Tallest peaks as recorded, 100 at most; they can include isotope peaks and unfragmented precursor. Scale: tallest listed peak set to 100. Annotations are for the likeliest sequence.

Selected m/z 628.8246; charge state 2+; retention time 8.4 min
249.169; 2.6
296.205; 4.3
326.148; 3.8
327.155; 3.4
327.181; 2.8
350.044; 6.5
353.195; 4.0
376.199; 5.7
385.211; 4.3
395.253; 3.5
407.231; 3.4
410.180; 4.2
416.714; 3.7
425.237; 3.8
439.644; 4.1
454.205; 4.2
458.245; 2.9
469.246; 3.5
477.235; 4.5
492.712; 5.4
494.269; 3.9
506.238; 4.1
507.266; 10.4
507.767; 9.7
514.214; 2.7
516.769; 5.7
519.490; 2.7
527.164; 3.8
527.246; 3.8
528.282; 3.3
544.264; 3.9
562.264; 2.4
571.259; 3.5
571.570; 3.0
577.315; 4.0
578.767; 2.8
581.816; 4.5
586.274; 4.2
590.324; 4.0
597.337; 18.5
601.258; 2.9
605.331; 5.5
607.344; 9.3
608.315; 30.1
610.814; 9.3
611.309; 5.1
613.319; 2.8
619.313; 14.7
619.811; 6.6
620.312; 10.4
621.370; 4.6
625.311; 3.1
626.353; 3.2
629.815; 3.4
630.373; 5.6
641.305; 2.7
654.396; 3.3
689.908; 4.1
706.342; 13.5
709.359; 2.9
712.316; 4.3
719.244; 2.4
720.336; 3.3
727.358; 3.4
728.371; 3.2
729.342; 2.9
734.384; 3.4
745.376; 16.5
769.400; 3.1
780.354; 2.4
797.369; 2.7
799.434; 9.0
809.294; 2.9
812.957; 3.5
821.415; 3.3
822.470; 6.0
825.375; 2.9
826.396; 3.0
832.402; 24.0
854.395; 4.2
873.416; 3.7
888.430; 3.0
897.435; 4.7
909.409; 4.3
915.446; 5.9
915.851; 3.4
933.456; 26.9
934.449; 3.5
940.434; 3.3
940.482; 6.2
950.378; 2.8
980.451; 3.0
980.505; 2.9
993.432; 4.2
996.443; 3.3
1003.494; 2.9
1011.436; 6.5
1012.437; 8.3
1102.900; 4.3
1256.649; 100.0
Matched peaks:
507.266  y4
608.315  y5
745.376  y6
832.402  y7
416.714  y7 2+
933.456  y8
516.769  y9 2+
425.237  b4
821.415  b8
727.358  y6-H2O
915.446  y8-H2O
407.231  b4-H2O
494.269  b5-H2O
326.148  internal TSH
Suggested sequence: (-17.03)-QIVTSHTAFNR
Est. probability: 0.99
Mods: cyclisation to pyroglutamate on the N-terminus
Monoisotopic mass: 1255.6309 Da
Mass error: +3.0 ppm
Bond coverage: 7 of 10
Measured neutral mass: 1255.635 Da

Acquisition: Protein cleavage by trypsin.